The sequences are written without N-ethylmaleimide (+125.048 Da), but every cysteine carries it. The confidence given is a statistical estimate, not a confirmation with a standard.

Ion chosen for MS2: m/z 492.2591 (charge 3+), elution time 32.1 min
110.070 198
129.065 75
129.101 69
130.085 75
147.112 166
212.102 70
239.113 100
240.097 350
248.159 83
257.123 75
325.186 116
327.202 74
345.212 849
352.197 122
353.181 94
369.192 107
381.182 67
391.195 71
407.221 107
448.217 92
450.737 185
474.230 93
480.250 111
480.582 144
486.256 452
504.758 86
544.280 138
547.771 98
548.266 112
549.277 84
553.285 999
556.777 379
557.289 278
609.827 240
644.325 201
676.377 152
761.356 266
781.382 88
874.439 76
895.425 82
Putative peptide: QQLPLNHSPDPTK
Estimated confidence: near certain, 99%
Mods: none
Elemental formula: C64H103N19O21
Calculated mass: 1473.7576 Da
Explained intensity: 85%
Bond coverage: 10 of 12
Observed mass: 1473.755 Da
Order not fixed by the main ion series: P9-D10
Interpreted peaks:
* 110.070 = imm H
* 129.101 = y1-H2O
* 130.085 = y1-NH3
* 147.112 = y1
* 239.113 = b2-H2O
* 240.097 = b2-NH3
* 248.159 = y2
* 257.123 = b2
* 325.186 = internal PLN
* 327.202 = y3-H2O
* 345.212 = y3
* 352.197 = b3-H2O
* 353.181 = b3-NH3
* 369.192 = y10+++
* 391.195 = y7++
* 407.221 = b7-H2O++
* 448.217 = y8++
* 450.737 = b8-H2O++
* 486.256 = precursor-H2O+++
* 504.758 = y9++
* 544.280 = y10-H2O++
* 549.277 = internal PLNHS
* 553.285 = y10++
* 556.777 = b10-H2O++
* 557.289 = y5
* 609.827 = y11++
* 644.325 = y6
* 676.377 = b6-H2O
* 781.382 = y7
* 895.425 = y8

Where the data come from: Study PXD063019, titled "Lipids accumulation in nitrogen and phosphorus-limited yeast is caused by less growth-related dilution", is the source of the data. The study covers Yarrowia lipolytica and Rhodotorula toruloides. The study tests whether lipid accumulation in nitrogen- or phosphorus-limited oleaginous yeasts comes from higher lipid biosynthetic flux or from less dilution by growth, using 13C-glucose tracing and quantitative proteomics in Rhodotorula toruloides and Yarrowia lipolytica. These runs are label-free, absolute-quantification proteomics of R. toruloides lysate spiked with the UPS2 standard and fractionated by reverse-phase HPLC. Recorded for this sample: strain: IFO0880; material: cells; method: label-free data-dependent acquisition, Orbitrap Fusion Lumos. The enzyme used for digestion was trypsin. Ions fragmented via HCD.